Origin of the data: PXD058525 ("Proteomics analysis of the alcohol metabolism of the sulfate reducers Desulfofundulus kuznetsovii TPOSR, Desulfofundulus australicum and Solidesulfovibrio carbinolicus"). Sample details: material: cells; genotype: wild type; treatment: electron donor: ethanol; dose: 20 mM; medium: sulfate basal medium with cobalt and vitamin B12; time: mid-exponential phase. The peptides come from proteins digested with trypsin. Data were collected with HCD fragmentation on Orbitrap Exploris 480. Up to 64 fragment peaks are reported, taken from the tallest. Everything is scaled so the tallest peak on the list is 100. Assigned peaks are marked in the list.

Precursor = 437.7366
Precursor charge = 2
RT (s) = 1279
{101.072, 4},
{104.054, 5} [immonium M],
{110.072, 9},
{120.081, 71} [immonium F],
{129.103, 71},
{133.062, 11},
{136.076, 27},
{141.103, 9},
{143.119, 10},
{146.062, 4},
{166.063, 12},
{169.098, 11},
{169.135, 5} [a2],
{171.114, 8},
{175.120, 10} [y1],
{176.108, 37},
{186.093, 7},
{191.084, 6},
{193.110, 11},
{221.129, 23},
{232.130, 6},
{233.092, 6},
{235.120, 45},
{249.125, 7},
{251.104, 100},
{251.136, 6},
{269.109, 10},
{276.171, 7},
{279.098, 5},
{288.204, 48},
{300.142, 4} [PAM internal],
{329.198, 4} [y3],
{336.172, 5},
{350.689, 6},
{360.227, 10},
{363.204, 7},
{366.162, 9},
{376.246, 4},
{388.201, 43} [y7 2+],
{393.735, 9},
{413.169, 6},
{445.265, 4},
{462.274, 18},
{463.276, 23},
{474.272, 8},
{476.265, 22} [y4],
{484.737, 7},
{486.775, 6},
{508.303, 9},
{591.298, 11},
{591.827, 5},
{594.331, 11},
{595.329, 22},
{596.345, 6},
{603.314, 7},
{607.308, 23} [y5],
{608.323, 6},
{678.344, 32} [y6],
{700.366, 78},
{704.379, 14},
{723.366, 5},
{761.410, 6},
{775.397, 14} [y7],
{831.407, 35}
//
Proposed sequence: VPAMFGPR [99%]
Theoretical neutral mass: 873.4531 Da | Mass error: +6.3 ppm | Share of listed intensity explained: 22% | Bonds covered: 6 of 7 | Protein match: dTDP-4-dehydrorhamnose reductase (C3Y92_20460, A0A4P6HRZ5) | Protein positions: 147-154 | Order taken from the database: G6-P7
Likely co-fragmented peptide: FTPHMPEADLR/3 at m/z 438.55, with b2 249.13, y2 288.20, y4 474.27, y5 603.31, y6 700.37, y7 831.41